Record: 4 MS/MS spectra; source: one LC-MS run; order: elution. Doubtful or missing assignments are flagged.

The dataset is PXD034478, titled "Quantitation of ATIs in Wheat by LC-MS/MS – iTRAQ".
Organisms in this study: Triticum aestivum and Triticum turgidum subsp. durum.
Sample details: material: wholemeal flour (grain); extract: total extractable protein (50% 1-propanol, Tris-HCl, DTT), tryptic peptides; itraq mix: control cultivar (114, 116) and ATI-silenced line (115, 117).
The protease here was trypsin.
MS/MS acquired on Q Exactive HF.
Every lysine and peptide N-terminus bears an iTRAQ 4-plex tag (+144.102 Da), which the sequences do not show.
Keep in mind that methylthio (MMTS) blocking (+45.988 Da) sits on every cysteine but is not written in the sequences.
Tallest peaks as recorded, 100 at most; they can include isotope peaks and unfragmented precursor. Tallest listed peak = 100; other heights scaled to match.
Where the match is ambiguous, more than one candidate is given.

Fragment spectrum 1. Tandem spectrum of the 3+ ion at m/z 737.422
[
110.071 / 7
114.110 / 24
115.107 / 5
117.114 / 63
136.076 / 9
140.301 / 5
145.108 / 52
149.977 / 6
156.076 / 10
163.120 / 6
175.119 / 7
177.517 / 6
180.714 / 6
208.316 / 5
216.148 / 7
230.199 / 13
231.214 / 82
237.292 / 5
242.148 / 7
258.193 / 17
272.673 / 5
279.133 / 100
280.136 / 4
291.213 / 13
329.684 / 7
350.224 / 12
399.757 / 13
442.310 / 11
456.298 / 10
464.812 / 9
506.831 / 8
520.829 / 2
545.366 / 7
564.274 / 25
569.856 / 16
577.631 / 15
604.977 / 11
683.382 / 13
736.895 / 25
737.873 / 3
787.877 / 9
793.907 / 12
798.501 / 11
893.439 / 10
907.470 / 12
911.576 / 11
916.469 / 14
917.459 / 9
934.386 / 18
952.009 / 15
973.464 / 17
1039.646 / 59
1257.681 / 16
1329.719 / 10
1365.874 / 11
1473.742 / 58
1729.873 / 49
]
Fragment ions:
- 156.076: y1 +H
- 973.464: y8
- 545.366: b2 +KQ
- 350.224: b4²⁺ +PG
- 798.501: b5 +V
- 399.757: b5²⁺
- 911.576: b6 +L
- 456.298: b6²⁺
- 1039.646: b7 +Q
- 569.856: b8²⁺ +V
- 110.071: immonium H
- 136.076: immonium Y
- 145.108: whole tag
- 114.110: tag reporter
- 115.107: tag reporter
- 117.114: tag reporter
ID: KQPGVLQVVPSQTYQLH (very high, 99%)
Modified residues: only the fixed ones; Explained intensity: 33%; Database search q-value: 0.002; Residues whose order the peaks leave open: K1-Q2, P3-G4, P10-L16

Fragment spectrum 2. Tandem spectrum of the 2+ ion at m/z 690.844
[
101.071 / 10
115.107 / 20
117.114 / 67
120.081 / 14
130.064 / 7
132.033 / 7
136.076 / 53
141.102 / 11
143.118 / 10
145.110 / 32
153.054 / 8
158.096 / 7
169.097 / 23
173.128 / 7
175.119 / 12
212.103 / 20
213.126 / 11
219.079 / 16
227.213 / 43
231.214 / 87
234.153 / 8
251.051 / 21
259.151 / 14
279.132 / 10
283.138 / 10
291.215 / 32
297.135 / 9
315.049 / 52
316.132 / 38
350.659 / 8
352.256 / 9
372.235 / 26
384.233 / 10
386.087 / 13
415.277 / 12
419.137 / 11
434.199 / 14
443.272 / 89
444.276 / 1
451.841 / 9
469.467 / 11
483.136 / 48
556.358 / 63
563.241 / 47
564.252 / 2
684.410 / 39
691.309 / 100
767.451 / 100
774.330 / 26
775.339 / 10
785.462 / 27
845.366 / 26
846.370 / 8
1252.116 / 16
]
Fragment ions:
- 315.049: y2 +M(ox)C
- 386.087: y3 +A
- 483.136: y4 +P
- 259.151: b1 +N
- 372.235: b2 +L
- 443.272: b3 +A
- 556.358: b4 +L
- 684.410: b5 +Q
- 785.462: b6 +T
- 251.051: y2-CH4SO
- 767.451: b6-H2O
- 415.277: a3
- 141.102: internal-PA-CO
- 169.097: internal-PA
- 219.079: internal-AM(ox)
- 316.132: internal-PAM(ox)
- 101.071: immonium Q
- 145.110: whole tag
- 115.107: tag reporter
- 117.114: tag reporter
- 444.276: b3+i
ID: NLALQTLPAM(ox)C (very high, 99%)
Modified residues: oxidation on M10; Explained intensity: 52%; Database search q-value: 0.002; Residues whose order the peaks leave open: M10-C11

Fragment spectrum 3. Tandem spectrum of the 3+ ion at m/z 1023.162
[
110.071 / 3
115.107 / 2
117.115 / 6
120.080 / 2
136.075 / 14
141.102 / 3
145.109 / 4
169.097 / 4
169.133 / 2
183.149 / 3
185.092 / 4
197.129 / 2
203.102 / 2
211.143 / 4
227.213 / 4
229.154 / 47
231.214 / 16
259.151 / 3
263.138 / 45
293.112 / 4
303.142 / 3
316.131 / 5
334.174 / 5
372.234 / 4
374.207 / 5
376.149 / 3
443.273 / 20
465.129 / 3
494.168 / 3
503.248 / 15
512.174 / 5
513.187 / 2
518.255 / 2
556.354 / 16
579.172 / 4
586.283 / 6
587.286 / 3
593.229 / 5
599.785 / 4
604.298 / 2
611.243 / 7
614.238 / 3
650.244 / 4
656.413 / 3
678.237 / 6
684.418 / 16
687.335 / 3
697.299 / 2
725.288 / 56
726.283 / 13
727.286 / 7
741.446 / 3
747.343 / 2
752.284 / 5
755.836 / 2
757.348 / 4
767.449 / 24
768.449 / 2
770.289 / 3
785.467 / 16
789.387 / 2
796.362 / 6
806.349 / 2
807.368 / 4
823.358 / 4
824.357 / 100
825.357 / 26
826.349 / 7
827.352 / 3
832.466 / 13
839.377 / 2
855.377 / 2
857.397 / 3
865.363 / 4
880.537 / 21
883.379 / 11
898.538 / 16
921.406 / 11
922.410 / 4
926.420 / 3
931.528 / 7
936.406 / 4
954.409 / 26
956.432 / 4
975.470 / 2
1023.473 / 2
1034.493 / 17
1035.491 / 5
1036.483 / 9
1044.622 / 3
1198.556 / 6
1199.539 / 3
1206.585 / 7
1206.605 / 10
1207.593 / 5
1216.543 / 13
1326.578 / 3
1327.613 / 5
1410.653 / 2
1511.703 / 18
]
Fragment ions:
- 263.138: y2 +PF
- 334.174: y3 +A
- 1216.543: y11
- 259.151: b1 +N
- 372.234: b2 +L
- 443.273: b3 +A
- 556.354: b4 +L
- 684.418: b5 +Q
- 785.467: b6 +T
- 898.538: b7 +L
- 767.449: b6-H2O
- 880.537: b7-H2O
- 316.131: internal-PAM(ox)
- 374.207: internal-YIP
- 465.129: internal-PAM(ox)C
- 579.172: internal-PAM(ox)CN
- 678.237: internal-PAM(ox)CNV
- 110.071: immonium H
- 120.080: immonium F
- 136.075: immonium Y
- 145.109: whole tag
- 115.107: tag reporter
- 117.115: tag reporter
- 768.449: b6-H2O+i
ID: NLALQTLPAM(ox)CNVYIPPHCSTTIAPF (high, 90%)
Modified residues: oxidation on M10; Explained intensity: 29%; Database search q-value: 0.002; Residues whose order the peaks leave open: P8-I15, P16-I23, P25-F26

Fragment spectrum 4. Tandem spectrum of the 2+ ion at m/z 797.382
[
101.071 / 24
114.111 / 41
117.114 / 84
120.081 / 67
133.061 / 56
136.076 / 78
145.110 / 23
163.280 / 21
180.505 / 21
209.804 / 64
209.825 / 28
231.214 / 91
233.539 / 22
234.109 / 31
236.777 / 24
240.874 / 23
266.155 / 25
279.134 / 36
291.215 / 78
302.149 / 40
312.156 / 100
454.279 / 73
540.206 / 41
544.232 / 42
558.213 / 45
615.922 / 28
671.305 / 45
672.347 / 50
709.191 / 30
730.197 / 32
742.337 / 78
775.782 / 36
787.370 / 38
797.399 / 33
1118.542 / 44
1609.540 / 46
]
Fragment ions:
- 133.061: y1 +N
- 234.109: y2 +T
- 558.213: b3 +YCT
- 671.305: b4 +I
- 742.337: b5 +A
- 540.206: b3-H2O
- 302.149: internal-PFG
- 120.081: immonium F
- 136.076: immonium Y
- 145.110: whole tag
- 114.111: tag reporter
- 117.114: tag reporter
ID: YCTIAPFGIFGTN (moderate, 80%); anything else (very low, 20%)